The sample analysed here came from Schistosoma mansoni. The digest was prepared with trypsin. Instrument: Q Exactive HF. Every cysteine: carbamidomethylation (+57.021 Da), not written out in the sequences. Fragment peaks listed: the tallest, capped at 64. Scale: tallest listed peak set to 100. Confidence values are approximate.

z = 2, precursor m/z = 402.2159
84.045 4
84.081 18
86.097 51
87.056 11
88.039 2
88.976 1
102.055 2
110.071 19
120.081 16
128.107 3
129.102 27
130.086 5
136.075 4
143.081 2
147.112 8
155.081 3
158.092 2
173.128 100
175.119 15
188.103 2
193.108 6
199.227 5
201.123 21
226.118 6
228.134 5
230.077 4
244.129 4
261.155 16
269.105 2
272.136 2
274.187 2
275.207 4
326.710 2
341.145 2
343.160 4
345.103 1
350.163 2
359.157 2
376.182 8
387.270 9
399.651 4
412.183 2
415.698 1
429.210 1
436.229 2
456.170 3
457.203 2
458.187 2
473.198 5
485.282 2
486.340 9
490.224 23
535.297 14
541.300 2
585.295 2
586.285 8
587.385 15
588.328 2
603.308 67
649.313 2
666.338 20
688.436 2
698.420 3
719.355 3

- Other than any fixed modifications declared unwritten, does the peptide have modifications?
  No, there is none to report.

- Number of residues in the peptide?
  7 amino acid residues.

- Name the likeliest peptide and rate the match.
  * SLLNDNK (prob. 0.95)

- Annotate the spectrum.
  147.11: y1; 261.16: y2; 376.18: y3; 490.22: y4; 603.31: y5; 201.12: b2; 129.10: y1-H2O; 130.09: y1-NH3; 244.13: y2-NH3; 359.16: y3-NH3; 473.20: y4-NH3; 585.30: y5-H2O; 586.29: y5-NH3; 173.13: a2; 228.13: int. LN; 230.08: int. ND; 343.16: int. LND; 457.20: int. LNDN; 84.08: imm K-NH3; 86.10: imm L/I; 87.06: imm N; 88.04: imm D

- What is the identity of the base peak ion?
  The ion at m/z 173.128 is a2, corresponding to the first 2 residues (SL), charge 1+, minus CO.

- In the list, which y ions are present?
  y1, y2, y3, y4 and y5.